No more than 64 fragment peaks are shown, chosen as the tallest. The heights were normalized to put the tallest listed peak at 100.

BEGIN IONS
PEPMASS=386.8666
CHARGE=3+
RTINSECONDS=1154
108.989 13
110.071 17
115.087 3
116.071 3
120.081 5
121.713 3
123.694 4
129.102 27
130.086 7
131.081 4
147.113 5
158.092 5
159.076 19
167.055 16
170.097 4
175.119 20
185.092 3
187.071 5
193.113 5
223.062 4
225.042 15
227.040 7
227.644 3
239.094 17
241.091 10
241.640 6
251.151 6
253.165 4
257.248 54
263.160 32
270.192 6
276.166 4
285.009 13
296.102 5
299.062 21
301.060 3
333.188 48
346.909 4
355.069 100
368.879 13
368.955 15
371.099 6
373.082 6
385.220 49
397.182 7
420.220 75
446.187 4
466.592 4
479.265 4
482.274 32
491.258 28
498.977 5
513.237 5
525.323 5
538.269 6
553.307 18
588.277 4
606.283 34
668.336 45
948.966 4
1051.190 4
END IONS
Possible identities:
#1 LRDPADASGTR (confident)
PTMs: none
Monoisotopic mass: 1157.5789 Da
Explained intensity: 45%
Bond coverage: 9 of 10
Taxon: Mus musculus
Specificity: one end was not made by the enzyme
Stretches of unproven order: L1-R2
Peak identities: 131.081 -> int(AS-28) | 158.092 -> y1-17 | 159.076 -> int(AS) | 175.119 -> y1 | 187.071 -> int(AD) | 193.113 -> b3^2+ | 241.640 -> b4^2+ | 253.165 -> b2-17 | 270.192 -> b2 | 276.166 -> y2 | 333.188 -> y3 | 385.220 -> b3 | 420.220 -> y4 | 482.274 -> b4 | 491.258 -> y5 | 553.307 -> b5 | 588.277 -> y6-18 | 606.283 -> y6 | 668.336 -> b6

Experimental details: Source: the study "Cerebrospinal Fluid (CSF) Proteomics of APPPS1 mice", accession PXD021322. The sample was obtained from Mus musculus. The protein sample was treated with trypsin for digestion. Fragment spectra were generated by HCD and measured on Q Exactive.